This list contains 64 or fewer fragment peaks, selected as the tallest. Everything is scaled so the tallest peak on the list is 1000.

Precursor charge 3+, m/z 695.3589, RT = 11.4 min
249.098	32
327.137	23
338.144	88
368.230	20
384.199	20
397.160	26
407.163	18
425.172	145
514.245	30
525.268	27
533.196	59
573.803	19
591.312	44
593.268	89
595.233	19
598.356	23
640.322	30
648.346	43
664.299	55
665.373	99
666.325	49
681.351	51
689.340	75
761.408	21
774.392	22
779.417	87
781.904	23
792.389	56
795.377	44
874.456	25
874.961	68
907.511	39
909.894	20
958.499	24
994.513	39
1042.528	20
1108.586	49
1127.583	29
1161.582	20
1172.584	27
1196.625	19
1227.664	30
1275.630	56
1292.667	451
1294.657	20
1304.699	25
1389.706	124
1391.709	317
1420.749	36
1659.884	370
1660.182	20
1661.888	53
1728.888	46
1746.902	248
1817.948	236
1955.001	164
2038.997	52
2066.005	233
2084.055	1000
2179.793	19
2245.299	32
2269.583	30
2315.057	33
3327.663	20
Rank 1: (ac)-SHASPAAKPSNSKNPRVFF, probability 0.99
Modified residues: acetylation on the N-terminus | Molecular formula: C93H142N28O27 | Calculated monoisotopic mass: 2083.0599 Da | Share of listed intensity explained: 66% | Bonds covered: 11 of 18 | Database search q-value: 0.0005 | From protein: Peptidyl-prolyl cis-trans isomerase D (Ppid, Q9CR16) | Location: 2-20 | Species: Mus musculus | Measured neutral mass: 2083.055 Da
Peak assignments: b2-H2O at 249.10, b3 at 338.14, b4-H2O at 407.16, b4 at 425.17, b6 at 593.27, y5-NH3 at 648.35, b7 at 664.30, y5 at 665.37, parent-H2O³⁺ at 689.34, b8-H2O at 774.39, y6 at 779.42, b8 at 792.39, y7 at 907.51, parent²⁺ at 1042.53, y9 at 1108.59, y11-NH3 at 1275.63, y11 at 1292.67, y12 at 1420.75, y15 at 1659.88, y16-H2O at 1728.89, y16 at 1746.90, y17 at 1817.95, y18 at 1955.00, parent at 2084.06

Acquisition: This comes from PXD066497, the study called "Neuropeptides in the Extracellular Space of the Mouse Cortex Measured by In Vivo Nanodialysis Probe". The biological material was derived from Mus musculus. Prep note: protease digestion skipped. The spectra were recorded on timsTOF Pro.